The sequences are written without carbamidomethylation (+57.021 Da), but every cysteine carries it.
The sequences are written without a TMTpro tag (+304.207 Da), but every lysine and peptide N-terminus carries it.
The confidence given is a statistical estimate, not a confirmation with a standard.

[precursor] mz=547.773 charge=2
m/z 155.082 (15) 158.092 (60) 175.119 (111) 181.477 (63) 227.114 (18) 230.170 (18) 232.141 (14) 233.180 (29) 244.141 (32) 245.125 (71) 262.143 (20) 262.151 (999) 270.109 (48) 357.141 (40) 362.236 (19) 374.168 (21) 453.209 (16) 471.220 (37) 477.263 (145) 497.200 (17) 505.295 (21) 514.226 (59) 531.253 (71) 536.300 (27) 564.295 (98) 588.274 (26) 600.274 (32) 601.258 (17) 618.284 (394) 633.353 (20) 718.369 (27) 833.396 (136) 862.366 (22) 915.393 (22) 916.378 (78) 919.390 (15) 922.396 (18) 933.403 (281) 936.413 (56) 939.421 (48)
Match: GDSPGDSR
Probability correct: 0.99
Also possible: none
Chemical formula: C37[13C]7H72N12[15N]2O18
Matched intensity: 74%
Bonds covered: 6 of 7
Explained peaks:
ion	m/z
internal PG	155.082
y1-NH3+	158.092
y1+	175.119
y2-H2O+	244.141
y2-NH3+	245.125
y2+	262.151
internal PGD	270.109
internal DSPG	357.141
b1+	362.236
b2+	477.263
y5-NH3+	514.226
y5+	531.253
a3+	536.300
b3+	564.295
y6-H2O+	600.274
y6-NH3+	601.258
y6+	618.284
b5+	718.369
b6+	833.396

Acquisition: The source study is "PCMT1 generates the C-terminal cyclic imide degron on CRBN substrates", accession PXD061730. The study's record names Homo sapiens and Mus musculus. Protease used: trypsin. Instrument: Orbitrap Eclipse (fragmentation by HCD).